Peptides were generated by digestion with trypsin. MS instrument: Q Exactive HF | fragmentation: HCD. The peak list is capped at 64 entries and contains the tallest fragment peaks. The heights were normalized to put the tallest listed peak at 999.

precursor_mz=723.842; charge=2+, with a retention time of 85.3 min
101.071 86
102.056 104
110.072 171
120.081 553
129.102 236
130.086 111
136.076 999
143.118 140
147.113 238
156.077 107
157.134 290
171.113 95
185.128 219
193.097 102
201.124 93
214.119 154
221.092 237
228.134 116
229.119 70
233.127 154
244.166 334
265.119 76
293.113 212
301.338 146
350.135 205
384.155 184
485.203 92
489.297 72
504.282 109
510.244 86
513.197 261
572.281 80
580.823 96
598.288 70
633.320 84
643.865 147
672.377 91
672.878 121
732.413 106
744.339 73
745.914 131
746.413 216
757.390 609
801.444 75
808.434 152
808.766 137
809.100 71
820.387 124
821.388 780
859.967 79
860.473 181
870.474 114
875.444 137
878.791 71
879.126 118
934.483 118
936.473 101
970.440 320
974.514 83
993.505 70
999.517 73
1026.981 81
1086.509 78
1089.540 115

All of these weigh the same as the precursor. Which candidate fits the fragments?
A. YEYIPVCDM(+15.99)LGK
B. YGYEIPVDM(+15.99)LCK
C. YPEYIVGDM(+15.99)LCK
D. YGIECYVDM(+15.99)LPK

Answer: B (YGYEIPVDM(+15.99)LCK).

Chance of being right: 0.90
Ion assignments: 136.076 [imm(Y)] | 821.388 [y7] | 757.390 [y7-CH4SO] | 513.197 [b4] | 147.113 [y1] | 221.092 [b2] | 129.102 [y1-H2O] | 350.135 [int(GYE)] | 384.155 [b3] | 870.474 [y8-CH4SO] | 130.086 [y1-NH3] | 102.056 [imm(E)] | 193.097 [a2] | 485.203 [a4] | 510.244 [y4] | 999.517 [y9-CH4SO]